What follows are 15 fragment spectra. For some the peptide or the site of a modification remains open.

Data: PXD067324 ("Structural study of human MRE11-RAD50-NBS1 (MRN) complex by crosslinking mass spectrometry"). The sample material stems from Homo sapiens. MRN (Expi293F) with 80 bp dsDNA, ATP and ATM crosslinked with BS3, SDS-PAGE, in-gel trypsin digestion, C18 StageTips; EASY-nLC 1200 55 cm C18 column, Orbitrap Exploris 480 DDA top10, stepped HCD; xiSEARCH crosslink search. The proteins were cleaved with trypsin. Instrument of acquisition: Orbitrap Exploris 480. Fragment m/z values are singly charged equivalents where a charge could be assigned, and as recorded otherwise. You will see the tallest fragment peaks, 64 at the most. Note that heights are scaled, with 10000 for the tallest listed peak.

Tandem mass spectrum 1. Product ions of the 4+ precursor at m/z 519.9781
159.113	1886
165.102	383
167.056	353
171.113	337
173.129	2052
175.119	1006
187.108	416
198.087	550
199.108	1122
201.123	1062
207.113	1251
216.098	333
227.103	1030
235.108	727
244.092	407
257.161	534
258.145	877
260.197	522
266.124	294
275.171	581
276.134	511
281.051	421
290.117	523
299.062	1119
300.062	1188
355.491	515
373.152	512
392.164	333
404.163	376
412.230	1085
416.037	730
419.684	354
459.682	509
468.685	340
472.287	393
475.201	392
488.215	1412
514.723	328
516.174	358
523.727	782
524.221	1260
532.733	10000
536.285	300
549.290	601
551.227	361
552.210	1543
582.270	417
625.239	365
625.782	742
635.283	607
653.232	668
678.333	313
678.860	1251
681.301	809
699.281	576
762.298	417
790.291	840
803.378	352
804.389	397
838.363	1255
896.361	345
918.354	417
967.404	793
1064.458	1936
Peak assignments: 159.113 SV-CO internal; 187.108 SV internal; 198.087 QS-H2O internal; 199.108 PE-CO internal; 216.098 QS internal; 227.103 PE internal; 257.161 y2-H2O; 258.145 y2-NH3; 266.124 HQ internal; 275.171 y2; 276.134 FQ internal; 290.117 b3; 355.491 y8+++; 412.230 y3; 419.684 y6++; 475.201 y7-H2O++; 488.215 b5-CH4SO; 516.174 PEC(cam)E internal; 523.727 y8-H2O++; 524.221 y8-NH3++; 532.733 y8++; 549.290 y4; 552.210 b5; 582.270 y9++; 625.782 y10++; 635.283 b6-CH4SO; 653.232 PEC(cam)EH internal; 678.333 y5; 681.301 y11-NH3++; 699.281 b6; 790.291 PEC(cam)EHH internal; 838.363 y6; 896.361 b8-H2O; 967.404 y7; 1064.458 y8
Candidates, best first:
* AAM(ox)N(deam)FFQSVPEC(cam)EHHQK - favoured
* AAM(ox)NFFQ(deam)SVPEC(cam)EHHQK - outside chance
Source protein: Serine-protein kinase ATM (ATM, Q13315); Residues: 622-638

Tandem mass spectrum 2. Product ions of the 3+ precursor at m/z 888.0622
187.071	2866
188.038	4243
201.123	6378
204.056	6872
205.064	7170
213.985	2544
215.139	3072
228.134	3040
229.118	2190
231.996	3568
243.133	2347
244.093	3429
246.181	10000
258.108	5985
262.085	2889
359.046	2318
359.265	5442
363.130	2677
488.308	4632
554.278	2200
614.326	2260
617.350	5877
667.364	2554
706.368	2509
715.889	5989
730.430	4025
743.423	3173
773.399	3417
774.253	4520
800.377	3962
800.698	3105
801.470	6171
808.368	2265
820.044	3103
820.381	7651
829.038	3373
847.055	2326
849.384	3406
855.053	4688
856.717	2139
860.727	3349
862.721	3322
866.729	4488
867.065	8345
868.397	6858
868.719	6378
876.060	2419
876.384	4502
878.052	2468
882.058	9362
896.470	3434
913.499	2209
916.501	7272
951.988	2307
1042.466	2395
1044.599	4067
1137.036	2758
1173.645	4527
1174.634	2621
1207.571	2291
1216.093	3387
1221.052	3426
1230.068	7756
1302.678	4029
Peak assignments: 205.064 b2; 246.181 y2; 258.108 GEA internal; 262.085 b3; 359.265 y3; 488.308 y4; 617.350 y5; 715.889 y12++; 730.430 y6; 773.399 y13++; 801.470 y7; 820.044 y21+++; 820.381 y21+++ M+1; 866.729 precursor-CH4SO+++; 867.065 precursor-CH4SO+++ M+1; 882.058 precursor-H2O+++; 896.470 y15++; 916.501 y8; 1042.466 y17-H2O++; 1044.599 y9; 1173.645 y10; 1221.052 y21-NH3++; 1302.678 y11
Candidates, best first:
* GM(ox)GEAVQEFVDKEEKDAIEELVK and an iron(III) ion in place of three protons (+52.911 Da), position not fixed by the fragments - probable
Source protein: Double-strand break repair protein MRE11 (MRE11, P49959); Residues: 453-475

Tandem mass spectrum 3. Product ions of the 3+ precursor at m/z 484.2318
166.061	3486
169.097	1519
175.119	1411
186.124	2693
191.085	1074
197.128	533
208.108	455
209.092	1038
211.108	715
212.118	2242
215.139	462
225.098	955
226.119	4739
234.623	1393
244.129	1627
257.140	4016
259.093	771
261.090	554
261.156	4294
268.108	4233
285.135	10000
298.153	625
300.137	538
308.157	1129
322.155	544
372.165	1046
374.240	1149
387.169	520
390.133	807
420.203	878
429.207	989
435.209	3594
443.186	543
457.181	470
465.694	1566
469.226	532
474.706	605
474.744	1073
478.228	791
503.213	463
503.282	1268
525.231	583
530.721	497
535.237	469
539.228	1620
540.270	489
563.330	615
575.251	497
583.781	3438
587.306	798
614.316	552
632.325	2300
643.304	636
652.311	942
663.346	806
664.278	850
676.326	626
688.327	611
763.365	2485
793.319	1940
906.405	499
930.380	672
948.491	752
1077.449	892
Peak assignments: 225.098 HS internal; 244.129 y2-NH3; 257.140 a2; 259.093 EE internal; 261.090 ME internal; 261.156 y2; 285.135 b2; 372.165 b3; 374.240 y3; 390.133 MEE internal; 435.209 y10+++; 474.706 b7++; 474.744 y7++; 478.228 precursor-H2O+++; 503.213 MEEI internal; 503.282 y4; 535.237 SMK(cam)M internal; 539.228 b8++; 540.270 y8++; 575.251 K(cam)MEE internal; 583.781 y9++; 614.316 y5-H2O; 632.325 y5; 643.304 y10-H2O++; 652.311 y10++; 688.327 b5; 763.365 y6; 1077.449 b8
Candidates, best first:
* FHSMK(cam)MEEINK - probable
Modified residues: carbamidomethylation on K5; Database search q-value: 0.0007; Source protein: DNA repair protein RAD50 (RAD50, Q92878); Residues: 1135-1145

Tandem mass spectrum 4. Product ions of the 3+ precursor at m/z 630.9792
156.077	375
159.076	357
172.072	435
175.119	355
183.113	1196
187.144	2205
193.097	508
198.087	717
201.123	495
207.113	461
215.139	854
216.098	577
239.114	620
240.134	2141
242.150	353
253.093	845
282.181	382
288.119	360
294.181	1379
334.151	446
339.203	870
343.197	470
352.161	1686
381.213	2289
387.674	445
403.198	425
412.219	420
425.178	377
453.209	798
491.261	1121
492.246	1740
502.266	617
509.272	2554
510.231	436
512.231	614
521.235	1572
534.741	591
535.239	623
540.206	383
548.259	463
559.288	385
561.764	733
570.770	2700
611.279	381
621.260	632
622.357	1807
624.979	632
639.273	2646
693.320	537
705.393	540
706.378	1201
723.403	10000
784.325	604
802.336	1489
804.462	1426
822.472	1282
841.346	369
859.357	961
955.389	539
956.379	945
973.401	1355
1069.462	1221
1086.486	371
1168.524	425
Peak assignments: 159.076 TG internal; 183.113 VT-H2O internal; 187.144 TI-CO internal; 198.087 QS-H2O internal; 201.123 VT internal; 215.139 TI internal; 216.098 QS internal; 239.114 HT internal; 242.150 IQ internal; 253.093 DH internal; 288.119 TGE internal; 294.181 y2; 334.151 b3-H2O; 343.197 TIQ internal; 352.161 b3; 381.213 y3; 425.178 HTGE internal; 453.209 b4; 491.261 y4-H2O; 492.246 y4-NH3; 509.272 y4; 510.231 b5; 611.279 a6; 621.260 b6-H2O; 622.357 y5; 624.979 precursor-H2O+++; 639.273 b6; 705.393 y6-H2O; 706.378 y6-NH3; 723.403 y6; 784.325 b7-H2O; 802.336 b7; 804.462 y7-H2O; 822.472 y7; 841.346 b8-H2O; 859.357 b8; 956.379 b9; 1069.462 b10; 1168.524 b11
Candidates, best first:
* VDHTGEYGN(-nh3)LVTIQSFK - uncertain

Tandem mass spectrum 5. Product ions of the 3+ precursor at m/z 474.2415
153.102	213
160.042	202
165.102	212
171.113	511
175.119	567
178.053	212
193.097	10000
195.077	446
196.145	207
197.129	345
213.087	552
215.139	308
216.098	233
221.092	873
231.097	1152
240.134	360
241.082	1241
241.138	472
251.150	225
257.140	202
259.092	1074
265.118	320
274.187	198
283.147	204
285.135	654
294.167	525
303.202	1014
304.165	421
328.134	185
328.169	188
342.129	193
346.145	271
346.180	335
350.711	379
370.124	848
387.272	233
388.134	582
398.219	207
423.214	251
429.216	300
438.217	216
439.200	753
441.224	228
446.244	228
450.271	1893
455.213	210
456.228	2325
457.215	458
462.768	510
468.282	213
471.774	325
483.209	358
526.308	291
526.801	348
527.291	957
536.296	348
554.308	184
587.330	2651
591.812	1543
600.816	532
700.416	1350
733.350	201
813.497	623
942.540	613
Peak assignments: 193.097 a2; 221.092 b2; 231.097 EE-CO internal; 241.082 EE-H2O internal; 251.150 IH internal; 257.140 HF-CO internal; 259.092 EE internal; 285.135 HF internal; 294.167 y4++; 303.202 y2; 304.165 FK(fo) internal; 350.711 y5++; 370.124 EEE-H2O internal; 388.134 EEE internal; 398.219 IHF internal; 441.224 HFK(fo) internal; 450.271 y3; 462.768 y7-H2O++; 471.774 y7++; 527.291 y8-H2O++; 536.296 y8++; 554.308 IHFK(fo) internal; 587.330 y4; 591.812 y9-H2O++; 600.816 y9++; 700.416 y5; 813.497 y6; 942.540 y7
Candidates, best first:
* GYEEEIIHFK(fo)K - probable
Modified residues: formylation on K10; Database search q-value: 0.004; Source protein: DNA repair protein RAD50 (RAD50, Q92878); Residues: 1080-1090

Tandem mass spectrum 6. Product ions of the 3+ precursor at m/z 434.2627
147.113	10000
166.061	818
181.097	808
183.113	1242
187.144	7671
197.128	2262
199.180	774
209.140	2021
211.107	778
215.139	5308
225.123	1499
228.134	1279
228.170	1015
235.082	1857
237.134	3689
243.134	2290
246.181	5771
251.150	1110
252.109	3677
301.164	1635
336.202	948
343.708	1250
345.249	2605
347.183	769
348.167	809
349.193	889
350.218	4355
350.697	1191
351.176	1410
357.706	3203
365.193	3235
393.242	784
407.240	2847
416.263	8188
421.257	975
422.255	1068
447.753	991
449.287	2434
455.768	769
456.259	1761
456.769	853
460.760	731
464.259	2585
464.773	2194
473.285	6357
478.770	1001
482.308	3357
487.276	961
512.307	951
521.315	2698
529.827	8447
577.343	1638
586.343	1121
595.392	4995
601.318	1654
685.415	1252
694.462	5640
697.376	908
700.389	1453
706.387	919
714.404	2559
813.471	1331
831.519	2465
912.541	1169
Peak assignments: 147.113 y1; 209.140 HV-CO internal; 215.139 a2; 225.123 b2-H2O; 228.134 LN internal; 228.170 y2-H2O; 237.134 HV internal; 243.134 b2; 246.181 y2; 251.150 LH internal; 252.109 NH internal; 336.202 HVV internal; 345.249 y3; 350.218 HVL internal; 351.176 NHV internal; 365.193 LNH internal; 416.263 y7++; 449.287 VLHV internal; 464.259 LNHV internal; 464.773 y8-NH3++; 473.285 y8++; 478.770 b8++; 482.308 y4; 487.276 HVLH internal; 521.315 y9-NH3++; 529.827 y9++; 595.392 y5; 694.462 y6; 706.387 b6; 831.519 y7
Candidates, best first:
* (fo)-TILNHVLHVVK - probable
Modified residues: formylation on the N-terminus; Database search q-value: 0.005; Source protein: Serine-protein kinase ATM (ATM, Q13315); Residues: 989-999

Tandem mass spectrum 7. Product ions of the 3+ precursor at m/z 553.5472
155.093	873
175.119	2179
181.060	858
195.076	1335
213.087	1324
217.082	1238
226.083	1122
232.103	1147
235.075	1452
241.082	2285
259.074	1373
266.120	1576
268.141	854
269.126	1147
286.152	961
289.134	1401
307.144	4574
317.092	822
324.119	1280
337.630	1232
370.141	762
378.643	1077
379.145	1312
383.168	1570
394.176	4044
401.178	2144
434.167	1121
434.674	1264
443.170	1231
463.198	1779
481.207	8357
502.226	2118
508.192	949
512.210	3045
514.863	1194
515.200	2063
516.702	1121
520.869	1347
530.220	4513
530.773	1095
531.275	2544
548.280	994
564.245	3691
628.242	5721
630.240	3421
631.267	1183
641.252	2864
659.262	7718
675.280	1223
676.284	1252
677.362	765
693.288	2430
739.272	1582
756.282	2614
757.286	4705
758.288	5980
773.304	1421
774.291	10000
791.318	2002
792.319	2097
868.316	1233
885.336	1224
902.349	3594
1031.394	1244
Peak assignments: 232.103 y4-H2O++; 235.075 M(ox)S internal; 268.141 b2-H2O; 269.126 b2-NH3; 286.152 b2; 289.134 y2-H2O; 307.144 y2; 370.141 y6-H2O++; 378.643 b6-H2O++; 379.145 y6++; 383.168 b3-H2O; 394.176 y3; 401.178 b3; 434.167 y7-H2O++; 463.198 y4-H2O; 481.207 y4; 502.226 a4; 512.210 b4-H2O; 530.220 b4; 564.245 y5-CH4SO; 628.242 y5; 631.267 a5; 641.252 b5-H2O; 659.262 b5; 693.288 y6-CH4SO; 739.272 y6-H2O; 756.282 b6-H2O; 757.286 y6; 774.291 b6; 868.316 y7-NH3; 902.349 b7; 1031.394 b8
Candidates, best first:
* ERDEEN(deam)QEM(ox)SSC(cam)K - probable
Modified residues: deamidation on N6, oxidation on M9 and carbamidomethylation on C12; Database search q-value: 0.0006; Source protein: Nibrin (NBN, O60934); Residues: 467-479

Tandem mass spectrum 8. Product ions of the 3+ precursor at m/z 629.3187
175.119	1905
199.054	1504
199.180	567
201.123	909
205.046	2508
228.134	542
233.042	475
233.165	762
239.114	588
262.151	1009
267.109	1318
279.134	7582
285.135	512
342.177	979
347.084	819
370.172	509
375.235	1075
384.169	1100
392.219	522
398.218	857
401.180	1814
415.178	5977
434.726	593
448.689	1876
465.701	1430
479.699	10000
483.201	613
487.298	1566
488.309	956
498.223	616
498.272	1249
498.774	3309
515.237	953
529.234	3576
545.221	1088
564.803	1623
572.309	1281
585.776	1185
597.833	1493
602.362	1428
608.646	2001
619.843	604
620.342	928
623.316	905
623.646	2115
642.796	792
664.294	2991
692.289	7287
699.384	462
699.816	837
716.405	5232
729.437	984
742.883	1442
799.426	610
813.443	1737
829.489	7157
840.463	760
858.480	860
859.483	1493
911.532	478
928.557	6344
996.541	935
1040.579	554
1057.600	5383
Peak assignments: no assignments
Candidates, best first: no confident match

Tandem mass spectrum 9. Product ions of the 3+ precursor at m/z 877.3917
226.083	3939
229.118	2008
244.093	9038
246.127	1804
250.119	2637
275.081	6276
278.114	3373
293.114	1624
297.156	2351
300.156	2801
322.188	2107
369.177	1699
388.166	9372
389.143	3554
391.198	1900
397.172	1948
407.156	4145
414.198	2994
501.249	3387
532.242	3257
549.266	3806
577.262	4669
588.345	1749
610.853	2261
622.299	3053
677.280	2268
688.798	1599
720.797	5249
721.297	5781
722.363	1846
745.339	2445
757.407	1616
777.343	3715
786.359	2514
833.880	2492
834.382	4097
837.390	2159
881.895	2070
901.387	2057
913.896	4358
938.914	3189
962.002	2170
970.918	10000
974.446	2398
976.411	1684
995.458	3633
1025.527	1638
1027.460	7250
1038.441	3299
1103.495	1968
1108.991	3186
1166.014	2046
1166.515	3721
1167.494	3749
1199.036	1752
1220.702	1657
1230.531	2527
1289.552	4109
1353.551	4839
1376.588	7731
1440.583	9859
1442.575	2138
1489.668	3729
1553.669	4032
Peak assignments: 226.083 EN-H2O internal; 229.118 VE internal; 244.093 EN internal; 250.119 NY-CO internal; 275.081 NC(cam) internal; 278.114 NY internal; 300.156 b3; 322.188 y2; 388.166 INC(cam) internal; 389.143 ENY-H2O internal; 391.198 NYI internal; 397.172 b4-NH3; 407.156 ENY internal; 414.198 b4; 501.249 INC(cam)L internal; 549.266 a5; 577.262 b5; 622.299 y4-NH3; 677.280 y10++; 688.798 y11-CH4SO++; 720.797 y11++; 721.297 y11++ M+1; 722.363 y5-CH4SO; 745.339 y12-CH4SO++; 777.343 y12++; 786.359 y5; 833.880 y13++; 834.382 y13++ M+1; 837.390 y6-CH4SO; 881.895 y14-CH4SO++; 901.387 y6; 913.896 y14++; 938.914 y15-CH4SO++; 970.918 y15++; 974.446 y7-CH4SO; 995.458 y16-CH4SO++; 1027.460 y16++; 1038.441 y7; 1103.495 y8-CH4SO; 1108.991 y17++; 1166.014 y18++; 1166.515 y18++ M+1; 1167.494 y8; 1230.531 y19++; 1289.552 y10-CH4SO; 1353.551 y10; 1376.588 y11-CH4SO; 1440.583 y11; 1489.668 y12-CH4SO; 1553.669 y12
Candidates, best first:
* AVENYINC(cam)LLSGEEHDM(ox)W(diox)VFR - probable
Modified residues: carbamidomethylation on C8, oxidation on M17 and dioxidation on W18; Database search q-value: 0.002; Source protein: Serine-protein kinase ATM (ATM, Q13315); Residues: 2466-2486

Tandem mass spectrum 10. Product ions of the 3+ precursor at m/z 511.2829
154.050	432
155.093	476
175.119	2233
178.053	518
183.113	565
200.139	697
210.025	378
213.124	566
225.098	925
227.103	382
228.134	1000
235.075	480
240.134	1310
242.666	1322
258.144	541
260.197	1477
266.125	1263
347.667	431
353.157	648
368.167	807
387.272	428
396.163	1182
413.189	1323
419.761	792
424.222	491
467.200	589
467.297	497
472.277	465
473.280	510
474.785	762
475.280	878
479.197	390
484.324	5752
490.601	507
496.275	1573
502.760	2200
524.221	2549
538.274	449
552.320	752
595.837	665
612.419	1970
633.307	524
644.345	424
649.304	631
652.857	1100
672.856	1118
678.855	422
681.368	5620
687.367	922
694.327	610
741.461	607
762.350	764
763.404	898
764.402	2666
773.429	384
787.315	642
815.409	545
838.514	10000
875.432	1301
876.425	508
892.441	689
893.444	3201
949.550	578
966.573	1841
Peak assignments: 175.119 y1; 200.139 a2; 225.098 SH internal; 227.103 PE internal; 228.134 b2; 240.134 EK-H2O internal; 242.666 y4++; 258.144 EK internal; 266.125 HQ internal; 347.667 b6++; 353.157 SHQ internal; 387.272 y3; 396.163 GNSH internal; 419.761 y7++; 467.200 NSHQ internal; 467.297 y4-NH3; 474.785 y8-H2O++; 475.280 y8-NH3++; 484.324 y4; 552.320 y9++; 595.837 y10++; 612.419 y5; 644.345 y11-NH3++; 652.857 y11++; 672.856 y12-NH3++; 681.368 y12++; 694.327 b6; 741.461 y6; 838.514 y7; 949.550 y8-NH3; 966.573 y8
Candidates, best first:
* (cam)-LGNSHQPEKPLVR - probable
Modified residues: carbamidomethylation on the N-terminus; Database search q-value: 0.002; Source protein: Double-strand break repair protein MRE11 (MRE11, P49959); Residues: 352-364

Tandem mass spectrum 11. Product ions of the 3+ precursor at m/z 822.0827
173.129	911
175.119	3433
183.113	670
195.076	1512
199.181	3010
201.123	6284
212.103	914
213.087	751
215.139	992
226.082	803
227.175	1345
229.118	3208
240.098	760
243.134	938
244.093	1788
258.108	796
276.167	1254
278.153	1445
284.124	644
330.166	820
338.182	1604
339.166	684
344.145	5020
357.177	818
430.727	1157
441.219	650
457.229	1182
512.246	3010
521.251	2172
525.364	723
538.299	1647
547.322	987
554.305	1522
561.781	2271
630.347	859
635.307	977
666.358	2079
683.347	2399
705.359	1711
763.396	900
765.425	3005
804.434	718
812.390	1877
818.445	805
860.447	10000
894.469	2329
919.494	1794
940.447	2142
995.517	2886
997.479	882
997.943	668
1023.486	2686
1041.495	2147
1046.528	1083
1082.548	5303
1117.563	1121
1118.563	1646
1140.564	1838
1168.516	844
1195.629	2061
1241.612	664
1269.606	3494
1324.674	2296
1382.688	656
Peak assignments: 173.129 TV-CO internal; 175.119 y1; 183.113 TV-H2O internal; 201.123 TV internal; 215.139 LE-CO internal; 229.118 VE internal; 240.098 EQ-H2O internal; 243.134 LE internal; 258.108 EQ internal; 330.166 TVE internal; 338.182 y2; 339.166 EVQ-H2O internal; 357.177 EVQ internal; 441.219 b3; 512.246 b8-H2O++; 521.251 b8++; 538.299 y4; 554.305 b4; 561.781 b9-H2O++; 635.307 b10++; 666.358 y5; 683.347 b5; 765.425 y6; 812.390 b6; 894.469 y7; 940.447 b7; 995.517 y8; 1023.486 b8-H2O; 1041.495 b8; 1082.548 y9; 1140.564 b9; 1195.629 y10; 1241.612 a10; 1269.606 b10; 1324.674 y11; 1382.688 b11
Candidates, best first:
* (fo)-RQQLEEQTVELSTEVQSLYR - uncertain

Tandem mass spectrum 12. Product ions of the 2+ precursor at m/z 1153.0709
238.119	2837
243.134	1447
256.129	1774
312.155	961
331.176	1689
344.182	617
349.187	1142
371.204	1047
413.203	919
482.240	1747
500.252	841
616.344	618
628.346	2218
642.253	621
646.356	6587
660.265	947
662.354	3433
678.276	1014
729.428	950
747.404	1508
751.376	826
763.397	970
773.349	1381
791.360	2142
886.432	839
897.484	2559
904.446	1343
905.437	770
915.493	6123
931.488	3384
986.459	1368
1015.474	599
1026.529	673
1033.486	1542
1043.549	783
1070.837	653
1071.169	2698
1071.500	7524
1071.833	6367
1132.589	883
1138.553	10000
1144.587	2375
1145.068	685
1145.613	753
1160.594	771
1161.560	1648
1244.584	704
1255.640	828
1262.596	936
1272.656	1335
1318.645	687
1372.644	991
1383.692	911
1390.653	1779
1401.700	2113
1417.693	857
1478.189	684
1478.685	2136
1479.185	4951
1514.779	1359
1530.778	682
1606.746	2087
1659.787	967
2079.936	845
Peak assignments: 243.134 b2; 331.176 y2-H2O; 344.182 b3; 349.187 y2; 413.203 b4-H2O; 500.252 PSLW(ox) internal; 628.346 y5-H2O; 646.356 y5; 660.265 b6-H2O; 678.276 b6; 747.404 y6; 773.349 b7-H2O; 791.360 b7; 886.432 b8-H2O; 897.484 y8-H2O; 904.446 b8; 915.493 y8; 1015.474 b9-H2O; 1026.529 y9-NH3; 1033.486 b9; 1043.549 y9; 1244.584 b11-H2O; 1255.640 y11-NH3; 1262.596 b11; 1272.656 y11; 1372.644 b12-H2O; 1383.692 y12-H2O; 1390.653 b12; 1401.700 y12; 1514.779 y13; 1659.787 b15
Candidates, best first:
* IETSC(cam)SLLEQTQPATPSLW(ox)K - favoured

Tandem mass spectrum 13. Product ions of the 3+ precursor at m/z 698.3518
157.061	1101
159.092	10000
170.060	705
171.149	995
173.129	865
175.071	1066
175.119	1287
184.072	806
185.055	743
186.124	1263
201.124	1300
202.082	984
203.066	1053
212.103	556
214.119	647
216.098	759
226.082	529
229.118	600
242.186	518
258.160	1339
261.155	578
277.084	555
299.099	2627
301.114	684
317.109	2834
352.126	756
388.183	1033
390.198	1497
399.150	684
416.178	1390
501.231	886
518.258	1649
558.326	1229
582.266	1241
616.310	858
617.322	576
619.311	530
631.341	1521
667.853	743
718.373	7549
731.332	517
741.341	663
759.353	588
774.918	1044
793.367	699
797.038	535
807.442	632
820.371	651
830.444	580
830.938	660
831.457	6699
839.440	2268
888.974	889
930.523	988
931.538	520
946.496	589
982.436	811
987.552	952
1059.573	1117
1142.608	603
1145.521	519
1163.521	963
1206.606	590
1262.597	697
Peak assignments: 173.129 IS-CO internal; 175.071 SN(deam)-CO internal; 184.072 b2-H2O; 185.055 b2-NH3; 201.124 IS internal; 202.082 b2; 203.066 SN(deam) internal; 229.118 VE internal; 242.186 LK internal; 277.084 M(ox)E internal; 299.099 b3-H2O; 317.109 b3; 388.183 a4; 390.198 y3; 399.150 b4-NH3; 416.178 b4; 501.231 y4-NH3; 518.258 y4; 582.266 b10++; 631.341 y5; 667.853 y11++; 718.373 y6; 741.341 b7-H2O; 759.353 b7; 774.918 y13++; 807.442 y14-CH4SO++; 831.457 y7; 839.440 y14++; 888.974 y15++; 930.523 y8; 946.496 y16++; 1059.573 y9; 1142.608 y10-CH4SO; 1145.521 b10-H2O; 1163.521 b10; 1206.606 y10; 1262.597 b11
Candidates, best first:
* NSN(deam)VETLKM(ox)EVISLQNEK - favoured
* N(deam)SNVETLKM(ox)EVISLQNEK - outside chance
Source protein: DNA repair protein RAD50 (RAD50, Q92878); Residues: 494-511

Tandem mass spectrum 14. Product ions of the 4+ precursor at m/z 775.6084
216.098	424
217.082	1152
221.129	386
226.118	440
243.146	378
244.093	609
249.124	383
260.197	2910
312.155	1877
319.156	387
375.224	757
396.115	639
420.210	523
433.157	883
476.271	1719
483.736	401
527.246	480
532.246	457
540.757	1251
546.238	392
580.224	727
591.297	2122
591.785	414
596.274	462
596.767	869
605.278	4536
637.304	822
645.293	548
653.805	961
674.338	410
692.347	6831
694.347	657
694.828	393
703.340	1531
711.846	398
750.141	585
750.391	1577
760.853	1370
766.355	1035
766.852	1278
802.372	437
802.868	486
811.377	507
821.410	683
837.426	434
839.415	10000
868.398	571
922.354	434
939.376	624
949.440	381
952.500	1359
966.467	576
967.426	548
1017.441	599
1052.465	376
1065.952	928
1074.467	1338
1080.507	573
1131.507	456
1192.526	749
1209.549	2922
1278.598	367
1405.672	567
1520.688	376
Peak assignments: 216.098 TN internal; 217.082 SE internal; 221.129 FT-CO internal; 226.118 b2-NH3; 243.146 b2; 244.093 EN internal; 249.124 FT internal; 260.197 y2; 312.155 PVD internal; 319.156 b5++; 375.224 y3; 420.210 y7++; 433.157 TDTD internal; 476.271 y4; 483.736 b8++; 527.246 PVDTN internal; 532.246 b9-NH3++; 540.757 b9++; 591.297 y5; 596.274 b10-H2O++; 596.767 b10-NH3++; 605.278 b10++; 637.304 b5; 645.293 b11-NH3++; 653.805 b11++; 674.338 y6-H2O; 692.347 y6; 694.828 b12-NH3++; 703.340 b12++; 750.391 b6; 760.853 b13++; 802.372 b14-H2O++; 802.868 b14-NH3++; 811.377 b14++; 821.410 y7-H2O; 837.426 b7; 839.415 y7; 868.398 b15++; 949.440 b8-NH3; 952.500 y8; 966.467 b8; 1017.441 b18++; 1065.952 b19-NH3++; 1074.467 b19++; 1080.507 b9; 1192.526 b10-NH3; 1209.549 b10; 1405.672 b12; 1520.688 b13
Candidates, best first:
* NKEQHLSENEPVDTNS(-h2o)DNNLFTDTDLK - uncertain
* NKEQHLSENEPVDTNSD(-h2o)NNLFTDTDLK - uncertain
Source protein: Nibrin (NBN, O60934); Residues: 503-529

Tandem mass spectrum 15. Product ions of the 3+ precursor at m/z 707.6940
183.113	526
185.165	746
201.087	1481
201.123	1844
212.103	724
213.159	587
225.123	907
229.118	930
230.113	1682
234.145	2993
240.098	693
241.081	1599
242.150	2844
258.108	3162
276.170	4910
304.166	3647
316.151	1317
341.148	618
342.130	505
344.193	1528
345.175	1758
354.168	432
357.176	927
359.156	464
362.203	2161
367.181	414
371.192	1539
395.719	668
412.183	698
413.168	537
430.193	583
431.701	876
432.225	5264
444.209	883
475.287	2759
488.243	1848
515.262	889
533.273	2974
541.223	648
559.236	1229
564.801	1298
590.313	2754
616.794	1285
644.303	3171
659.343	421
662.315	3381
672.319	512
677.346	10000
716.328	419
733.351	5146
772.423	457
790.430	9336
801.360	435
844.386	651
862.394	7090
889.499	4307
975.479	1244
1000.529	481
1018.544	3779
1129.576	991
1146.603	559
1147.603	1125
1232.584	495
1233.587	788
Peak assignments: 183.113 IS-H2O internal; 185.165 VI-CO internal; 201.087 EA internal; 201.123 IS internal; 212.103 QT-H2O internal; 213.159 VI internal; 229.118 EV internal; 230.113 QT internal; 234.145 y2; 240.098 QE-H2O internal; 242.150 LQ internal; 258.108 QE internal; 276.170 a2; 304.166 b2; 316.151 ISD internal; 341.148 QTE-H2O internal; 344.193 y3-H2O; 345.175 y3-NH3; 357.176 QEV internal; 359.156 QTE internal; 362.203 y3; 371.192 ELQ internal; 395.719 y7++; 430.193 QTEA internal; 432.225 b3; 444.209 SDLQ internal; 475.287 y4; 515.262 b4-H2O; 533.273 b4; 564.801 y10-H2O++; 590.313 y5; 644.303 b5-H2O; 662.315 b5; 677.346 y6; 716.328 b6-NH3; 733.351 b6; 772.423 y7-H2O; 790.430 y7; 844.386 b7-H2O; 862.394 b7; 889.499 y8; 975.479 b8; 1000.529 y9-H2O; 1018.544 y9; 1129.576 y10-NH3; 1146.603 y10; 1232.584 b10
Candidates, best first:
* (cam)-VFQTEAELQEVISDLQSK - favoured